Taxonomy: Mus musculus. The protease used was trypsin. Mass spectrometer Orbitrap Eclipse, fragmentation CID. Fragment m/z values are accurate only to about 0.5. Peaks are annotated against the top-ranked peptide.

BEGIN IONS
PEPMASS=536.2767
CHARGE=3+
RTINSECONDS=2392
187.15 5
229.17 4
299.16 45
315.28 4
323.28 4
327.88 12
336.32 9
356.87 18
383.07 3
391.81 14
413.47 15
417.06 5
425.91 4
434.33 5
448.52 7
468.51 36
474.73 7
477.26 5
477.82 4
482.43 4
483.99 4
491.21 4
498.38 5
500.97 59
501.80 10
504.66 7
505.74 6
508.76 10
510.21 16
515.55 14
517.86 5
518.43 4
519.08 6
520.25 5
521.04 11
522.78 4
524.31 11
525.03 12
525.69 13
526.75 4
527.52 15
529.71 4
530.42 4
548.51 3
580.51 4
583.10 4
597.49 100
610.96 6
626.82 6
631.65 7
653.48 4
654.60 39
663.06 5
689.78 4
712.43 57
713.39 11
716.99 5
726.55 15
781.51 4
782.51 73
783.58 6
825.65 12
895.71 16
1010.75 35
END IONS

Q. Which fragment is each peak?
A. y3 +THR at 413.47; y5 +PS at 597.49; y5^2+ at 299.16; y6 +D at 712.43; y6^2+ at 356.87; y7 +I at 825.65; b1 +(+304.21)-Y at 468.51; b3 +GE at 654.60; b3^2+ at 327.88; b4 +Q at 782.51; b5 +I at 895.71; b5^2+ at 448.52; b6 +D at 1010.75; b10^2+ at 716.99; y4-18 at 482.43; y5-17 at 580.51; y6 isotope at 713.39; b4 isotope at 783.58

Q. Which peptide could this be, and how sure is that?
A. (+304.21)-YGEQIDPSTHR
Certainty: 0.99

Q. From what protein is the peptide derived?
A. Protein canopy homolog 2 (Cnpy2, Q9QXT0), residues 92 to 102.

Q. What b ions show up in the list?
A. b1, b3, b4, b5, b6 and b10.